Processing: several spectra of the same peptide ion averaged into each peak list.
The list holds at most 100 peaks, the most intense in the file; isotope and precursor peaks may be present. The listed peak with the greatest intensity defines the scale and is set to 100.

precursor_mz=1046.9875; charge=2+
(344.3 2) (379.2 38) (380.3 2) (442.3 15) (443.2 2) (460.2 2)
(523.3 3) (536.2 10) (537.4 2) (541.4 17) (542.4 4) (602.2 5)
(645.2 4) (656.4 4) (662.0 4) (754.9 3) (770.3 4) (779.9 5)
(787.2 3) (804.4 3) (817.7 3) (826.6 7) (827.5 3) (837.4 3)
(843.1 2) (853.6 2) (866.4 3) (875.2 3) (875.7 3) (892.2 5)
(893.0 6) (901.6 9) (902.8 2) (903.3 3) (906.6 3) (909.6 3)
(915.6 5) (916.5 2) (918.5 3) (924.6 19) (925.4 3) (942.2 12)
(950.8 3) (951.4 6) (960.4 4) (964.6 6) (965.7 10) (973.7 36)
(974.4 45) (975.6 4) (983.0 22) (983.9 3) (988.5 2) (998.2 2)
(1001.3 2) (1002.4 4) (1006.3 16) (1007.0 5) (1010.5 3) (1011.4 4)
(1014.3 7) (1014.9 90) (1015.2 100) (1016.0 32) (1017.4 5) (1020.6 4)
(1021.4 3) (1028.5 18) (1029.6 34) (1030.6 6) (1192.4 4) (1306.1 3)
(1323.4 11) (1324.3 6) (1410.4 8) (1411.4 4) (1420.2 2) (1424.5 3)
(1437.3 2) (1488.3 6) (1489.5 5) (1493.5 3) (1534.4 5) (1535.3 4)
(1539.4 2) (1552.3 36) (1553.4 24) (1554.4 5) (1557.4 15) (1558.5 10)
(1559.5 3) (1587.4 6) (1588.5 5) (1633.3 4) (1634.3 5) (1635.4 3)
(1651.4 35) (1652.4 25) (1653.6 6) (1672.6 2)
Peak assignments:
m/z 973.7: b(17)^2+ or y(17)-H2O^2+
m/z 1552.3: b(13)
m/z 1651.4: b(14)
m/z 1652.4: b(14) isotope
m/z 1553.4: b(13) isotope
m/z 983.0: y(17)^2+
m/z 924.6: b(16)^2+
m/z 541.4: y(5)
m/z 442.3: y(4)
m/z 1557.4: y(14)
m/z 1323.4: y(12)
m/z 536.2: b(4)
m/z 1558.5: y(14) isotope
m/z 901.6: y(16)^2+ or y(8)
m/z 1410.4: y(13)
m/z 1324.3: y(12) isotope
m/z 1534.4: b(13)-H2O
m/z 1192.4: b(10)
m/z 1411.4: y(13) isotope
m/z 542.4: y(5) isotope
m/z 787.2: y(7)
m/z 1437.3: b(12)
m/z 1539.4: y(14)-H2O
m/z 1672.6: y(15)
m/z 443.2: y(4) isotope
Best candidate: KYEDM[+15.9949]SPSTHNMDVPVVK
Posterior probability: 0.99
Chemical formula: C89H141N23O31S2
Theoretical neutral mass: 2091.9605 Da
Matched intensity: 34%

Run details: The sample under study is from Schizosaccharomyces pombe. The fragmentation method was CID. Expect fragment mass errors of up to 0.5 m/z.